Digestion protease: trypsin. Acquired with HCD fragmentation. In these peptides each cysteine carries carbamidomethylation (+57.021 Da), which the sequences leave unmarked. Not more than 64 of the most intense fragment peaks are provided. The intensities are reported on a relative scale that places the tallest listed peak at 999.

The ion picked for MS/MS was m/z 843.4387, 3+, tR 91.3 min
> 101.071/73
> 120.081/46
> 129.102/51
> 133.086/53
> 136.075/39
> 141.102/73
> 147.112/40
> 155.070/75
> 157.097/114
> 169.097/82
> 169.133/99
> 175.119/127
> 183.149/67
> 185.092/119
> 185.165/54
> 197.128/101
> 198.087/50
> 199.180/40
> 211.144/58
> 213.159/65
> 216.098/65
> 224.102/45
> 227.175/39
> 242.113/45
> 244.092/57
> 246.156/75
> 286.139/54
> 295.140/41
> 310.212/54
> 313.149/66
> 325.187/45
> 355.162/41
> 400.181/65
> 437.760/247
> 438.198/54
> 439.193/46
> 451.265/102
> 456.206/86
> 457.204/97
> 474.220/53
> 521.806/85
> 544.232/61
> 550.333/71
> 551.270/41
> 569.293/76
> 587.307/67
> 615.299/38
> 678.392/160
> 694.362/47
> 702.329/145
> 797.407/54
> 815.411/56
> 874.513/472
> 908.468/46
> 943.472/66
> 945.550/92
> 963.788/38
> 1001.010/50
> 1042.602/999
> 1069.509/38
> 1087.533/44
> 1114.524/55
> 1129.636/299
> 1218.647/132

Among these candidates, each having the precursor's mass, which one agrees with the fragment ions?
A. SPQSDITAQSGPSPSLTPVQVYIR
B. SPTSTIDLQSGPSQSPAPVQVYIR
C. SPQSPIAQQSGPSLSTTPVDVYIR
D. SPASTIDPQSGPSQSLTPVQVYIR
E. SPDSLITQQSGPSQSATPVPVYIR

Answer: B, SPTSTIDLQSGPSQSPAPVQVYIR.

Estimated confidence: confident
Peak labels:
ion	m/z
y9	1042.602
y7	874.513
y10	1129.636
y7++	437.760
y5	678.392
b7	702.329
y1	175.119
b2	185.092
a2	157.097
y3	451.265
int. PV	197.128
int. PV-CO	169.133
y8	945.550
b5-H2O	456.206
y9++	521.806
int. PA	169.097
b6-H2O	569.293
Q immonium	101.071
int. PA-CO	141.102
y4	550.333
b6	587.307
b9	943.472
int. PSQ	313.149
int. PSQS	400.181
int. QS	216.098
b8	815.411
b8-H2O	797.407
b3	286.139
b5	474.220
int. QS-H2O	198.087
int. PVQ	325.187
int. SGP	242.113
int. SGP-H2O	224.102
b11	1087.533
b4-H2O	355.162
int. PSQ-H2O	295.140
Y immonium	136.075
int. PTSTID	615.299
b11-H2O	1069.509